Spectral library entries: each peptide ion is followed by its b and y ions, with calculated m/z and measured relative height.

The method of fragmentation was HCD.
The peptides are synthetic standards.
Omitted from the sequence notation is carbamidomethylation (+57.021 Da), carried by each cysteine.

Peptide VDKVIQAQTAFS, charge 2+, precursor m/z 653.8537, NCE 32
106.050 7 y1
215.103 6 b2
253.118 100 y2
343.198 20 b3
441.756 11 b8 2+
442.266 44 b4
492.280 14 b9 2+
555.350 34 b5
683.409 21 b6
754.446 27 b7
882.504 15 b8
983.552 8 b9
1054.589 31 b10

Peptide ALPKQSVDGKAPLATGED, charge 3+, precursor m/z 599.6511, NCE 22
134.045 44 y1
185.128 51 b2
263.087 23 y2
282.181 5 b3
313.187 1 b6 2+
320.109 32 y3
362.721 6 b7 2+
410.276 2 b4
420.235 1 b8 2+
421.157 51 y4
479.746 1 y10 2+
492.194 11 y5
512.793 4 b10 2+
537.259 2 y11 2+
548.311 15 b11 2+
596.838 61 b12 2+
625.367 12 b6
653.380 31 b13 2+
688.898 100 b14 2+
702.330 10 y7
724.435 9 b7
739.422 74 b15 2+
767.933 81 b16 2+
773.368 6 y8
806.912 77 y16 2+
832.454 47 b17 2+
839.462 9 b8
896.484 2 b9
958.484 4 y10
1073.511 11 y11
1095.616 2 b11
1192.668 5 b12

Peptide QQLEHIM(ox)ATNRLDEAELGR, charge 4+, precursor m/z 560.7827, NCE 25
173.116 3 y3 2+
175.119 3 y1
232.140 8 y2
237.637 1 y4 2+
257.124 4 b2
273.156 2 y5 2+
345.224 15 y3
370.208 1 b3
448.718 1 b7 2+
448.900 1 y12 3+
451.733 1 y8 2+
474.267 10 y4
497.912 2 y13 3+
499.251 1 b4
522.928 2 b13 3+
534.761 1 b9 2+
535.607 12 y14 3+
545.304 4 y5
581.293 36 y15 3+
586.805 7 y10 2+
624.307 52 y16 3+
636.310 2 b5
637.328 11 y11 2+
662.002 100 y17 3+
672.847 27 y12 2+
674.347 7 y6
704.688 7 y18 3+
746.365 20 y13 2+
789.374 2 y7
802.907 6 y14 2+
871.436 1 y15 2+

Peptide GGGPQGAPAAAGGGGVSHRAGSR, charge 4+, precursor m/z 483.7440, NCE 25
115.050 1 b2
175.119 1 y1
347.516 5 y11 3+
366.523 20 y12 3+
385.704 2 y7 2+
390.203 30 y13 3+
390.210 30 y4
397.183 4 b5
413.882 6 y14 3+
463.749 4 y9 2+
469.911 21 y16 3+
492.260 13 y10 2+
493.591 3 y17 3+
512.598 4 y18 3+
520.771 31 y11 2+
525.242 5 b7
549.282 100 y12 2+
555.284 4 y19 3+
584.800 31 y13 2+
587.635 2 y20 3+
620.319 11 y14 2+
622.294 2 b8
655.837 4 y15 2+
693.331 12 b9
704.364 4 y16 2+
764.369 22 b10
770.402 3 y7
835.406 2 b11

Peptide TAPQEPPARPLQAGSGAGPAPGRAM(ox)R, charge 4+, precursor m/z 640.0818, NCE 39
173.092 11 b2
175.119 15 y1
270.145 1 b3
352.187 1 y6 2+
398.203 2 b4
436.232 4 y8 2+
464.743 3 y9 2+
500.261 2 y10 2+
527.246 1 b5
528.772 2 y11 2+
572.288 3 y12 2+
600.799 3 y13 2+
612.992 1 y19 3+
636.317 4 y14 2+
645.343 15 y20 3+
677.694 100 y21 3+
703.367 2 y6
720.708 15 y22 3+
763.394 10 y23 3+
774.404 21 y7
795.745 5 y24 3+
805.415 4 y17 2+
871.457 2 y8
976.503 2 b21 2+

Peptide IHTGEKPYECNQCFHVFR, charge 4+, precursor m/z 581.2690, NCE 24
175.119 1 y1
251.150 28 b2
279.661 2 y4 2+
322.187 2 y2
352.198 2 b3
353.195 2 y5 2+
382.208 3 b7 2+
421.256 4 y3
433.211 2 y6 2+
528.261 3 b9 2+
538.262 3 b5
552.906 8 y12 3+
554.261 6 y8 2+
558.315 6 y4
595.605 2 y13 3+
634.277 3 y9 2+
638.619 2 y14 3+
657.626 9 y15 3+
666.357 2 b6
691.309 100 y16 3+
705.383 4 y5
736.995 5 y17 3+
828.856 10 y12 2+
865.414 2 y6

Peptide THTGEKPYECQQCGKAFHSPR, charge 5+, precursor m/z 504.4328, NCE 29
175.119 11 y1
180.106 5 y3 2+
239.114 100 b2
248.635 11 y4 2+
272.172 34 y2
340.162 15 b3
353.843 6 y9 3+
357.688 10 y6 2+
359.204 67 y3
376.190 3 b7 2+
396.529 2 y10 3+
397.183 4 b4
421.735 4 y7 2+
444.528 3 b11 3+
450.246 42 y8 2+
457.722 5 b8 2+
487.214 8 b12 3+
492.559 10 y12 3+
496.263 23 y4
522.243 25 b9 2+
526.226 19 b5
530.261 78 y9 2+
535.573 4 y13 3+
589.928 11 y14 3+
594.291 20 y10 2+
602.259 27 b10 2+
602.263 27 b15 3+
622.279 41 y15 3+
625.942 3 b16 3+
643.331 18 y5
654.321 13 b6
664.977 5 y16 3+
666.288 24 b11 2+
674.965 8 b17 3+
714.368 23 y6
726.998 8 y18 3+
730.317 10 b12 2+
738.335 14 y12 2+
802.856 11 y13 2+
806.367 6 y20 3+
838.843 3 b14 2+
884.388 7 y14 2+
932.914 9 y15 2+
1043.479 3 b9

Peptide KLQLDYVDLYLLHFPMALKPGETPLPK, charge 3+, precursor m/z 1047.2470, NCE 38
147.113 16 y1
242.186 14 b2
244.166 97 y2
370.245 13 b3
454.302 41 y4
483.329 6 b4
544.803 7 b9 2+
555.350 12 y5
598.356 18 b5
807.948 6 b13 2+
838.467 100 y8
860.488 14 b7
966.562 20 y9
975.515 29 b8
995.529 10 b16 2+
1088.599 36 b9
1150.683 7 y11
1251.662 32 b10
1281.724 6 y12
1364.746 24 b11
1378.776 57 y13
1477.830 19 b12
1525.845 14 y14
1662.904 7 y15